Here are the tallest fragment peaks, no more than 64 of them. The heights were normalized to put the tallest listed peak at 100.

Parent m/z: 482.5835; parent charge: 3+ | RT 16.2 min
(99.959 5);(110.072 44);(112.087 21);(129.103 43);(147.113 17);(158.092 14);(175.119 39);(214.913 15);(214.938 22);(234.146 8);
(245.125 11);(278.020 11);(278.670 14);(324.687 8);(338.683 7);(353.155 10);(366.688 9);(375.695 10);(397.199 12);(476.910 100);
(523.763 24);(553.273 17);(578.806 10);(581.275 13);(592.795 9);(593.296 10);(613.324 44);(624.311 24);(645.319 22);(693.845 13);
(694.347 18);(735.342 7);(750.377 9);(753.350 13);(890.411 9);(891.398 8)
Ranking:
* RKDRHEASGFSR (firm)
PTMs: none; Calculated mass: 1444.7284 Da; Precursor error: +0.2 ppm; Explained intensity: 60%; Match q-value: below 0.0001; Protein match: Splicing factor 45 (Rbm17, Q8JZX4); Protein's organism: Mus musculus; Order taken from the database: S8-F10
Fragment ions:
(99.959 5) [unknown];(110.072 44) [immonium H];(112.087 21) [immonium R-NH3];(129.103 43) [unknown];(147.113 17) [unknown];(158.092 14) [y1-NH3];(175.119 39) [y1];(214.913 15) [unknown];(214.938 22) [unknown];(234.146 8) [unknown];
(245.125 11) [y2-NH3];(278.020 11) [unknown];(278.670 14) [b4^2];(324.687 8) [unknown];(338.683 7) [b5-NH3^2];(353.155 10) [unknown];(366.688 9) [unknown];(375.695 10) [unknown];(397.199 12) [unknown];(476.910 100) [precursor-NH3^3];
(523.763 24) [y9^2];(553.273 17) [y5];(578.806 10) [unknown];(581.275 13) [y10^2];(592.795 9) [b10^2];(593.296 10) [b10^2+i];(613.324 44) [unknown];(624.311 24) [y6];(645.319 22) [y11^2];(693.845 13) [unknown];
(694.347 18) [unknown];(735.342 7) [y7-H2O];(750.377 9) [unknown];(753.350 13) [y7];(890.411 9) [y8];(891.398 8) [unknown]

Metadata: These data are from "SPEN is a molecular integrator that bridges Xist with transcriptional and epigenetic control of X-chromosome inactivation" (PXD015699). The material is from Mus musculus. Experimental condition: material: nuclear extract; extract: GFP-trap immunoprecipitate. Digestion: trypsin. Peptides were fragmented with HCD and the spectra were recorded on Q Exactive HF-X.